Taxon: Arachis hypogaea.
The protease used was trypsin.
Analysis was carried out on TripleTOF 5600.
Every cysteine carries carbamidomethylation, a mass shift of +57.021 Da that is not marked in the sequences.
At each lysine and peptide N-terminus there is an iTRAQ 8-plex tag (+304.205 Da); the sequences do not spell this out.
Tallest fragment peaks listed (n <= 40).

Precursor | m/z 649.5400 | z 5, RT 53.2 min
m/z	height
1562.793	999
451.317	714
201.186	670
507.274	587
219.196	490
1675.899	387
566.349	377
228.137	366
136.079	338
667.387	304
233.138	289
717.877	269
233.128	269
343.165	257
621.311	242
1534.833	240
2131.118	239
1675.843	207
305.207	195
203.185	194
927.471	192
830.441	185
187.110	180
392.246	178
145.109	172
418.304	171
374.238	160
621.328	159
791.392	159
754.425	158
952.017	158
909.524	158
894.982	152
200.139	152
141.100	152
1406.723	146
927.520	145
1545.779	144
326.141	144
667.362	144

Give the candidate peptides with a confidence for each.
SDNSTINRLEQLLNLDVSPYTDK
Conf.: high, 99%

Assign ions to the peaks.
ion	m/z
immonium Y	136.08
b1	392.25
y1	451.32
b2	507.27
y2	566.35
b3	621.31
y3	667.39
b10 2+	717.88
b5-H2O	791.39
y4	830.44
b13 2+	894.98
y5	927.52
b14 2+	952.02
b11-NH3	1545.78
b11	1562.79
b12	1675.90
b16	2131.12